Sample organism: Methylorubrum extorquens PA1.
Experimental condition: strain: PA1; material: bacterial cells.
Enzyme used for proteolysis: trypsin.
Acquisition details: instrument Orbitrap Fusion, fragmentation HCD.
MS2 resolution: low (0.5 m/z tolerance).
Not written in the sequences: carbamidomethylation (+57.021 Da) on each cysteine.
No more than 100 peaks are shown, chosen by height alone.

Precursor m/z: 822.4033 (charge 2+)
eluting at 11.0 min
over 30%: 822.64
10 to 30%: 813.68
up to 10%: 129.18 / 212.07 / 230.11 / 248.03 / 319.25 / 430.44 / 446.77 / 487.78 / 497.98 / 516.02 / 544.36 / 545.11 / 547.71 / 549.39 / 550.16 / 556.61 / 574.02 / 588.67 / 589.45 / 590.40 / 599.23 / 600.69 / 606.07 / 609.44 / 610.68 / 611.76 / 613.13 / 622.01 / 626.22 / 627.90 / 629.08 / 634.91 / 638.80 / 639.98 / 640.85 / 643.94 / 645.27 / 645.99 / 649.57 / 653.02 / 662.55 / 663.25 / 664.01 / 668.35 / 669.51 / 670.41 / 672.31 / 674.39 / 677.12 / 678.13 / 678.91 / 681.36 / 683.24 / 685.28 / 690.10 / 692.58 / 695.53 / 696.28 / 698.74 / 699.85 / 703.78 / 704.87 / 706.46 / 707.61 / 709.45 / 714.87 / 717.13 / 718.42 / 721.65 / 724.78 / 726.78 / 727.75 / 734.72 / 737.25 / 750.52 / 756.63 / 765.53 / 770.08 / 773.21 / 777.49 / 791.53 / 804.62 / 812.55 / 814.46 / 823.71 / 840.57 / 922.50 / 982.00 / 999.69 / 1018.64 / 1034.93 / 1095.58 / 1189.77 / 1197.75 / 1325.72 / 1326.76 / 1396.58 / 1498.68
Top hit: NPENTGRAPSATEATK
Chance of being right: 99%
Other contenders: nothing close
Chemical formula: C66H110N22O27 | Calculated mass: 1642.7911 Da | Matched intensity: 15% | Bonds covered: 9 of 15 | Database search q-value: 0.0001 | Precursor neutral mass: 1642.792 Da | Residues whose order the peaks leave open: E3-N4, G6-A8, S10-A11, T12-E13, T15-K16
Marked peaks:
- 129.18: y1-H2O
- 212.07: b2
- 319.25: y3
- 545.11: y11++
- 549.39: y5
- 707.61: y7
- 717.13: y14++
- 765.53: y15++
- 804.62: y8
- 813.68: precursor-H2O++
- 840.57: b8
- 1095.58: b11
- 1189.77: y12
- 1325.72: b13
- 1326.76: b13 13C
- 1396.58: b14